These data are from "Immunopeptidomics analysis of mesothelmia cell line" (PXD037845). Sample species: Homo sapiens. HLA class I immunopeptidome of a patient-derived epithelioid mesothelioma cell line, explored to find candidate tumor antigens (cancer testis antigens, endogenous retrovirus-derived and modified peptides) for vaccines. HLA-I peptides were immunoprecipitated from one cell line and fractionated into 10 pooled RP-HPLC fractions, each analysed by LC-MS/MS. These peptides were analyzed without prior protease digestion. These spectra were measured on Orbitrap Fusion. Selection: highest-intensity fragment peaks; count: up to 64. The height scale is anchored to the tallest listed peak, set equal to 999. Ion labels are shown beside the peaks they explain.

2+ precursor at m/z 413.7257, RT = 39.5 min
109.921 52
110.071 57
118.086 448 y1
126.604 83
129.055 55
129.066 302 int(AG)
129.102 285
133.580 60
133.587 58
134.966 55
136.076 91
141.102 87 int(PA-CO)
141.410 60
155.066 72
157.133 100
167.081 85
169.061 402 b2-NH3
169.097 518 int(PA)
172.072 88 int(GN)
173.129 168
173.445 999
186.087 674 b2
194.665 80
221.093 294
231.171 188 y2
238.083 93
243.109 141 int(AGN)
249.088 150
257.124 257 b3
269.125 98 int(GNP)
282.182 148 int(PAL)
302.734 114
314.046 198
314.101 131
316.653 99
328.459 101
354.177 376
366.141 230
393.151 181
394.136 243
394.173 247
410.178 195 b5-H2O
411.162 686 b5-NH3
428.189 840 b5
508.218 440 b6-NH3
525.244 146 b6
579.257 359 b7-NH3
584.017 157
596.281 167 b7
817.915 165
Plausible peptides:
1) GQAGNPALV [0.98]
Modifications: none | Elemental formula: C35H59N11O12 | Mass error: +2.9 ppm | Backbone bonds with an ion: 6 of 8 | Protein match: Filamin-B (FLNB, O75369) | Location: 2379-2387 | Observed mass: 825.437 Da